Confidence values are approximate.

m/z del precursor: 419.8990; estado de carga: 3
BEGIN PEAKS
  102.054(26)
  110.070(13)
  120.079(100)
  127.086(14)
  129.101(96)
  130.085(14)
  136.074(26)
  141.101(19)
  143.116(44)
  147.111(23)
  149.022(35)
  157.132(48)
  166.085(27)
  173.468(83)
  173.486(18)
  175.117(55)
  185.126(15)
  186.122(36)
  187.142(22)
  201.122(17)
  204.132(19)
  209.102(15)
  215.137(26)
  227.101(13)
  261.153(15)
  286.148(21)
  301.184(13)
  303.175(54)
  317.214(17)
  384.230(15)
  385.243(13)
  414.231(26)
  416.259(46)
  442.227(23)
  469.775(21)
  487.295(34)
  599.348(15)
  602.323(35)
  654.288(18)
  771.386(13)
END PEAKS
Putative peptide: (cam)-IKDLEDALQR (65%) / another sequence or form (35%)
Matched peaks:
102.054  Imm-E
141.101  b2-H2O^2+
143.116  a1
175.117  y1
286.148  y2-NH3
303.175  y2
414.231  b3
416.259  y3
487.295  y4
602.323  y5
771.386  b6

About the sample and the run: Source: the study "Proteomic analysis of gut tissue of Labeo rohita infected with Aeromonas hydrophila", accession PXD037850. The specimen is from Labeo rohita. Sample details: material: intestine tissue; treatment: vehicle (PBS injection); time: 48 hours post infection. The proteins had been digested by trypsin. The instrument in this experiment was Orbitrap Fusion; ions were fragmented by HCD.